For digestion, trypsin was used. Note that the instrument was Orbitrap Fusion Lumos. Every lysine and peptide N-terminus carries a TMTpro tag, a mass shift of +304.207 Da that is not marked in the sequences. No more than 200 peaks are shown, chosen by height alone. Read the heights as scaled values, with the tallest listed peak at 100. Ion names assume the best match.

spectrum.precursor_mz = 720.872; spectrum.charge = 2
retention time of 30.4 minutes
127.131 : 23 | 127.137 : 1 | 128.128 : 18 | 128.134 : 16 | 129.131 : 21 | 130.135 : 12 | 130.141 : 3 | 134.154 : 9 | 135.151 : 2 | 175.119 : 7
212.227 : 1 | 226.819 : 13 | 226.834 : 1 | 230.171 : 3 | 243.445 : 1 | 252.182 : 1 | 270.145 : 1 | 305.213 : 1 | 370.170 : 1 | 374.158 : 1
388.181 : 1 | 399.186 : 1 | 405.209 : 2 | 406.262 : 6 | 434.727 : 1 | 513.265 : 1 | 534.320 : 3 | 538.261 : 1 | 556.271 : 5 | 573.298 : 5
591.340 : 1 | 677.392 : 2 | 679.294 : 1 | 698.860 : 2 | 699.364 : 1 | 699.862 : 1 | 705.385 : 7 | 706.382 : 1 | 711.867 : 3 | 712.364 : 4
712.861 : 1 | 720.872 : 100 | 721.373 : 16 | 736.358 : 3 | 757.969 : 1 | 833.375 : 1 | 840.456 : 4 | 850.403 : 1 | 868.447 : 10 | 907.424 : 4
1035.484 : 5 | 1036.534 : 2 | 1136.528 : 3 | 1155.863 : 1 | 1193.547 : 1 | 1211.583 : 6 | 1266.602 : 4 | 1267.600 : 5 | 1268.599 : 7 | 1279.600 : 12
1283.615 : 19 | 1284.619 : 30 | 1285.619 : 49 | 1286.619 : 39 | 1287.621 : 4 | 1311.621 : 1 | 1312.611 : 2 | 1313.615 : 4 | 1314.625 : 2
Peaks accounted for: {"127.131": "tag reporter", "127.137": "tag reporter", "128.128": "tag reporter", "128.134": "tag reporter", "129.131": "tag reporter", "130.135": "tag reporter", "130.141": "tag reporter", "134.154": "tag reporter", "135.151": "tag reporter", "175.119": "y1", "270.145": "internal PAT", "305.213": "cleaved tag", "388.181": "y3-NH3", "399.186": "internal PATE", "405.209": "y3", "406.262": "b1", "534.320": "b2", "556.271": "y5-NH3", "573.298": "y5", "591.340": "b3", "677.392": "a4", "705.385": "b4", "711.867": "p-H2O^2+", "712.364": "p-NH3^2+", "712.861": "p-NH3^2+ M+1", "720.872": "p^2+", "721.373": "p^2+ M+1", "736.358": "y6", "833.375": "y7-NH3", "840.456": "a5", "850.403": "y7", "868.447": "b5", "907.424": "y8", "1035.484": "y9", "1036.534": "b7"}
Hits:
* TQGNYPATER | confident, 99%
PTMs: only the fixed ones
Chemical formula: C55[13C]7H98N16[15N]2O21
Order not fixed by the main ion series: P6-A7, T8-E9